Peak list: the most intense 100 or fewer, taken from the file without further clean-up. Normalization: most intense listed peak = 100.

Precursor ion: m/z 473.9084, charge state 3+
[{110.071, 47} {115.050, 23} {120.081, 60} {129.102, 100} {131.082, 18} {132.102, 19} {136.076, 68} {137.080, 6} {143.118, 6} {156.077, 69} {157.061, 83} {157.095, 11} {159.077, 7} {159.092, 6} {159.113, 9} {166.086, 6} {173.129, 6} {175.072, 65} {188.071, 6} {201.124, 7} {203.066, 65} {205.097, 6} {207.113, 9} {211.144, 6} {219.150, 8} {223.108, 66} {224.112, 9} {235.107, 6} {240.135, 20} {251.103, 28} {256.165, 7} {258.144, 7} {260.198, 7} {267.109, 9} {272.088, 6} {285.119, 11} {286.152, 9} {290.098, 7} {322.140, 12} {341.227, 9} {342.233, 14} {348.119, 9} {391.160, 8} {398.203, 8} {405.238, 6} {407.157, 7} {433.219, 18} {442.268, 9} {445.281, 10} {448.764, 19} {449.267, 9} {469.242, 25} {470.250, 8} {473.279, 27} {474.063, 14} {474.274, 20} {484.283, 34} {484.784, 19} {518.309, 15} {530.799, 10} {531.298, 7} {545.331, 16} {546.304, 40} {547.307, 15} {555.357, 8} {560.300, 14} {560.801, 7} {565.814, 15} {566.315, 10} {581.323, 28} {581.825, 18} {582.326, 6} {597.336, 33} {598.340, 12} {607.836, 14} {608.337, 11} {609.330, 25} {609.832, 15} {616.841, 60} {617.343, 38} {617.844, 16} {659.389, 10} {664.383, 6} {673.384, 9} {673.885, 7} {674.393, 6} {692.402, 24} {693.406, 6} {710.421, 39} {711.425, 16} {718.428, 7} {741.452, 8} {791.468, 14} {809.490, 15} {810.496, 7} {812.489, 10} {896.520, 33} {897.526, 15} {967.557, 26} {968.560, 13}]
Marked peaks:
156.077: y1 +H
285.119: y2 +E
398.203: y3 +L
469.242: y4 +A
597.336: y5 +K
710.421: y6 +I
809.490: y7 +V
896.520: y8 +S
448.764: y8(2+)
967.557: y9 +A
484.283: y9(2+)
565.814: y10(2+) +Y
609.330: y11(2+) +S
203.066: b2 +SD
290.098: b3 +S
267.109: y2-18
272.088: b3-18
175.072: a2
240.135: int ASV-18
258.144: int ASV
322.140: int SYA
442.268: int KALE
110.071: imm(H)
136.076: imm(Y)
137.080: imm(Y) iso1
449.267: y8(2+) iso1
484.784: y9(2+) iso1
566.315: y10(2+) iso1
598.340: y5 iso1
609.832: y11(2+) iso1
711.425: y6 iso1
810.496: y7 iso1
897.526: y8 iso1
968.560: y9 iso1
Putative peptide: SDSYASVIKALEH (99%)
Modifications: none
Backbone bonds with an ion: 11 of 12
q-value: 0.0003
Protein's organism: Homo sapiens
Precursor neutral mass: 1418.703 Da
Residues whose order the peaks leave open: S1-D2

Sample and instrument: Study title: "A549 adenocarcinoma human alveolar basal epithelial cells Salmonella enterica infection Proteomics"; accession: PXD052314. The study covers Escherichia coli and Homo sapiens. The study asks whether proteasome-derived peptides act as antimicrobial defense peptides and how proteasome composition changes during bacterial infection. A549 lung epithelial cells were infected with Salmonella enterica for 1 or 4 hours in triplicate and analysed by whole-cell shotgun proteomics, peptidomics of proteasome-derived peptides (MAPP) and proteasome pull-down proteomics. These peptides were analyzed without prior protease digestion. Measured on Orbitrap Exploris 480 (HCD).